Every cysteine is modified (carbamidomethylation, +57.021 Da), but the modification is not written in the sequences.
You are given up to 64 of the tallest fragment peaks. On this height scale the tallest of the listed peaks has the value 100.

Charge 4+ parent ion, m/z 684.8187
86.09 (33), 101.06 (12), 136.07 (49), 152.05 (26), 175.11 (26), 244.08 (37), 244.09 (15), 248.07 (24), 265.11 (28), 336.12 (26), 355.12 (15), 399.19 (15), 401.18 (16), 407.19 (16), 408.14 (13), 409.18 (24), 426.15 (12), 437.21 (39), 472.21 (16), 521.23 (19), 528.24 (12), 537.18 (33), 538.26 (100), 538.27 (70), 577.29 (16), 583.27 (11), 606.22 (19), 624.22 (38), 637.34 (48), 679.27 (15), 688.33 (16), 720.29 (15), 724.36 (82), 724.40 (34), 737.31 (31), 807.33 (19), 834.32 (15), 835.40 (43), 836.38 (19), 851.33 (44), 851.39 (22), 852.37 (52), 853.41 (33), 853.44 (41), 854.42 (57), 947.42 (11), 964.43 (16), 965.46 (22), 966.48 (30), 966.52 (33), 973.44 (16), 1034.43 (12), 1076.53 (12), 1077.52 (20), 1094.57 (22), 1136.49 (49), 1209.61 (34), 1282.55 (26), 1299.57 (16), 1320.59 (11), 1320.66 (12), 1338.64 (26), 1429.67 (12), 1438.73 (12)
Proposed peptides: {"YEDESLNLGDYVEDQIESVTFDR": "99%"}
PTMs: none; Bonds covered: 16 of 22; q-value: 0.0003; Source protein: Transcription termination/antitermination protein NusA (nusA, P0AFF8); Protein positions: 82-104; Organism: Escherichia coli
Interpreted peaks: 437.21 [y3+] | 538.26 [y4+] | 637.34 [y5+] | 724.36 [y6+] | 853.41 [y7+] | 966.48 [y8+] | 1094.57 [y9+] | 1209.61 [y10+] | 1338.64 [y11+] | 408.14 [b3+] | 537.18 [b4+] | 624.22 [b5+] | 737.31 [b6+] | 851.33 [b7+] | 964.43 [b8+] | 1136.49 [b10+] | 521.23 [y4-NH3+] | 835.40 [y7-H2O+] | 836.38 [y7-NH3+] | 1076.53 [y9-H2O+] | 1077.52 [y9-NH3+] | 1320.59 [y11-H2O+] | 606.22 [b5-H2O+] | 834.32 [b7-NH3+] | 947.42 [b8-NH3+] | 265.11 [a2+] | 244.09 [int(DQ)]

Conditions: The specimen is from Escherichia coli. Experimental condition: extract: phosphopeptide enrichment. The digesting enzyme was trypsin. Acquired on TripleTOF 5600.